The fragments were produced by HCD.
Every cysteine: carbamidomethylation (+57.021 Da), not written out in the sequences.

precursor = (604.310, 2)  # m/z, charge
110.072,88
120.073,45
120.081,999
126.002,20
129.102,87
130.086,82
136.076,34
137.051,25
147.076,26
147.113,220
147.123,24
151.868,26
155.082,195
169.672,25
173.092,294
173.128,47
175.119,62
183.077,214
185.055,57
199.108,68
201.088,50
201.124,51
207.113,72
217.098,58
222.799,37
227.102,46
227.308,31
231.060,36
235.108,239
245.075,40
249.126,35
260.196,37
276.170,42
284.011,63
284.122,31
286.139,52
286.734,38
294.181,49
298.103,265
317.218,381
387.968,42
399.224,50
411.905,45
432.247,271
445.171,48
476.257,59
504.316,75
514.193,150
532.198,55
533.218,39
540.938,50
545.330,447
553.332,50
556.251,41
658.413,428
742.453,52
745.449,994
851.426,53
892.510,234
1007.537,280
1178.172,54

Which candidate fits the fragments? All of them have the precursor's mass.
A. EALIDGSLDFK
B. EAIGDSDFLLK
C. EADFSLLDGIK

C (EADFSLLDGIK). The number of matched b and y ions is 4 for A, 4 for B and 10 for C.

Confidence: fairly confident, 90%
Fragment matches: 147.113 = y1 | 260.196 = y2 | 317.218 = y3 | 432.247 = y4 | 545.330 = y5 | 658.413 = y6 | 745.449 = y7 | 892.510 = y8 | 1007.537 = y9 | 201.088 = b2 | 129.102 = y1-H2O | 130.086 = y1-NH3 | 183.077 = b2-H2O | 298.103 = b3-H2O | 445.171 = b4-H2O | 532.198 = b5-H2O | 173.092 = a2 | 173.128 = internal-SL-CO | 201.124 = internal-SL | 207.113 = internal-FS-CO | 217.098 = internal-FS-H2O | 235.108 = internal-FS | 286.139 = internal-LDG | 399.224 = internal-LLDG | 120.081 = immonium F